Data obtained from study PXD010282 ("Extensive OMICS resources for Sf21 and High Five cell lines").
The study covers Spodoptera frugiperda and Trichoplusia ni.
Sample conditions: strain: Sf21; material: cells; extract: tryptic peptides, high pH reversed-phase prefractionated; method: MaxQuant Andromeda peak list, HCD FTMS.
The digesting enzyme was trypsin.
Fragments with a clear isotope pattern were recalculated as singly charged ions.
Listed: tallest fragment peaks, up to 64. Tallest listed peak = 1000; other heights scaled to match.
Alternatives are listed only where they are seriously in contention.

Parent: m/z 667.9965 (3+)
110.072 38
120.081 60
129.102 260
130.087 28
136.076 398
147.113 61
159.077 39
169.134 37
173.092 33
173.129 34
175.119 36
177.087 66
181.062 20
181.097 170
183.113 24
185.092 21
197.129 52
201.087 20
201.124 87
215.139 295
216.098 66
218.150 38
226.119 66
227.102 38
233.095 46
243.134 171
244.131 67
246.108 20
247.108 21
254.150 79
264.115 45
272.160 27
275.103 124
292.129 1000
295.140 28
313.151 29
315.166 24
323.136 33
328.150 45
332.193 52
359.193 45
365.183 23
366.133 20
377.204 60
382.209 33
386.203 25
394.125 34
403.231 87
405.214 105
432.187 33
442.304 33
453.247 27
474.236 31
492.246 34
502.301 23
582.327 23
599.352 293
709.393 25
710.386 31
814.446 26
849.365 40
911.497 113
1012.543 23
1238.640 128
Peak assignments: y1 (147.113); y2 (218.150); y3 (332.193); y4 (403.231); y5 (502.301); y6 (599.352); y8 (814.446); y9 (911.497); y10 (1012.543); y12 (1238.640); b2 (243.134); y1-H2O (129.102); y1-NH3 (130.087); y2-NH3 (201.124); y3-NH3 (315.166); y4-NH3 (386.203); y6-NH3 (582.327); y7-NH3 (710.386); a2 (215.139); int(PSQ-H2O) (295.140); int(PSQ) (313.151); int(PET) (328.150); int(PVAN) (382.209); int(YDD) (394.125); int(PVANA) (453.247); imm(Y) (136.076)
Top candidate: IEYDDKPETPSQPVANAK, very high, 99%
Modifications: none
Chemical formula: C87H136N22O32
Precursor error: -0.7 ppm
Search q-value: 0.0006
Neutral mass: 2000.968 Da
Residues the ladder does not order: I1-E2, Y3-K6, P7-E8, S11-Q12